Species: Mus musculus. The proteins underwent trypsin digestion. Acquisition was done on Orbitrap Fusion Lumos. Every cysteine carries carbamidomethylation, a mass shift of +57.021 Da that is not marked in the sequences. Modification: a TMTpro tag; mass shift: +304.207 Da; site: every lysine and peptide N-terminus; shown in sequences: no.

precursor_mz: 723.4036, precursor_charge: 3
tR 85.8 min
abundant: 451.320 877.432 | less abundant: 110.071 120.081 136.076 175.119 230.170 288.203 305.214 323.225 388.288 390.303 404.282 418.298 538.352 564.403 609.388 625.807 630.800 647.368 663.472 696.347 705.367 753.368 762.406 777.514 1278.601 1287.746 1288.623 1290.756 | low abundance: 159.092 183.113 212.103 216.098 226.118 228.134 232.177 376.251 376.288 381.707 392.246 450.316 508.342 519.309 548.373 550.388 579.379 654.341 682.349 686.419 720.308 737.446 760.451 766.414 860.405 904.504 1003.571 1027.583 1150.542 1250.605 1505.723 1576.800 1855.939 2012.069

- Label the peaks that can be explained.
  y1 451.320
y2 564.403
y3 663.472
y4 777.514
b4 762.406
b4++ 381.707
b5 877.432
b7 1150.542
b8 1278.601
b9++ 696.347
b10 1505.723
b10++ 753.368
b5-NH3 860.405
b8-H2O++ 630.800
a8 1250.605
imm W 159.092
cleaved tag 305.214

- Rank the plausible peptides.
  REGDDWSQLNVLK, probability 0.99

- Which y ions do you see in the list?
  y1, y2, y3 and y4.

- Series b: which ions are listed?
  b4, b5, b7, b8, b9 and b10.

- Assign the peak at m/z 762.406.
  Identity of m/z 762.406: b4 - the first 4 residues (REGD), charge 1+.

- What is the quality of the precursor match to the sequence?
  The deviation from the calculated m/z of 723.4034 is +0.3 ppm.